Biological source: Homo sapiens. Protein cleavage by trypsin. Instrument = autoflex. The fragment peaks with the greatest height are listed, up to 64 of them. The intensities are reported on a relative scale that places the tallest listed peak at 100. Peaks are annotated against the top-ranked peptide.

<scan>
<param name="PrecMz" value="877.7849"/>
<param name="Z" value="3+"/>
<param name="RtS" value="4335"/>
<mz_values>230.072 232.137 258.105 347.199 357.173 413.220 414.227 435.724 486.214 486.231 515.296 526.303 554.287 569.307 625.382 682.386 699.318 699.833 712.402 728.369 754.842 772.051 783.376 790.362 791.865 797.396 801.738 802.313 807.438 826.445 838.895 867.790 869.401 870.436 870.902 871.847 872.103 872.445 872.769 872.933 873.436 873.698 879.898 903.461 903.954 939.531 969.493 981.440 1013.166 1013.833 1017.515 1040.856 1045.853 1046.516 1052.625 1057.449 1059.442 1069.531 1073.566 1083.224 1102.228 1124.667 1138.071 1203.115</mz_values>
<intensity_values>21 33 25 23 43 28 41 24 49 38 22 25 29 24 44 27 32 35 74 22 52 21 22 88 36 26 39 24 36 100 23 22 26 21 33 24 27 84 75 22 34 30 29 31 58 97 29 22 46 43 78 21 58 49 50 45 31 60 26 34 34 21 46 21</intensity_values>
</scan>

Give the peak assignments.
258.105 is int(AEG), 357.173 is b3, 413.220 is y3, 486.214 is b4, 526.303 is y4, 625.382 is y5, 712.402 is y6, 754.842 is b13 2+, 790.362 is b14 2+, 801.738 is y21 3+, 826.445 is b7, 872.103 is precursor-NH3 3+, 903.461 is b16 2+, 939.531 is y8, 1052.625 is y9, 1073.566 is y19 2+, 1138.071 is y20 2+

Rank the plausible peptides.
1) DLQELQVHC[Carbamidomethyl]AEGQALLNSVLHTR, probability 99%